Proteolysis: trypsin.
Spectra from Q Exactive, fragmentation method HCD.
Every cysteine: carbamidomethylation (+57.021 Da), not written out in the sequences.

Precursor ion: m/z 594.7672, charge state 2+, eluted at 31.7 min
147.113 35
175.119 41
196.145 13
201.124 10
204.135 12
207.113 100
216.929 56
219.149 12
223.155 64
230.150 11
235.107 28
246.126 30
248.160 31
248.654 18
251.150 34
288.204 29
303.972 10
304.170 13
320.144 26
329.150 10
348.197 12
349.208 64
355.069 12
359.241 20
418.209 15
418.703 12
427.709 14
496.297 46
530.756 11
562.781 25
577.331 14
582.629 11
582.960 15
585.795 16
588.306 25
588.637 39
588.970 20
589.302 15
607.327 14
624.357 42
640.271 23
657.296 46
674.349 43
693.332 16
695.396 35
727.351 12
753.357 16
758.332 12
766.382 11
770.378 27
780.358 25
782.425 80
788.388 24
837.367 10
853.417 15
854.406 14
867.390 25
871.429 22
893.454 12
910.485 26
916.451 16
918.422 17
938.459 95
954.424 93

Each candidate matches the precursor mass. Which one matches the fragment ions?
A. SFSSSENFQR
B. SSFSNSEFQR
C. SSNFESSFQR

Answer: A

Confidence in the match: 99%
Identified fragments: y1 175.119 | a2 207.113 | b2 235.107 | y5 693.332 | y6 780.358 | y7 867.390 | y8 954.424
Likely interfering peptide: QQREDITQSAQHALR, charge 3, m/z 594.31; its peaks: y2 288.204 | y3 359.241 | y4 496.297 | y5 624.357 | b5 657.296 | y6 695.396 | b6 770.378 | y7 782.425 | b7 871.429 | y8 910.485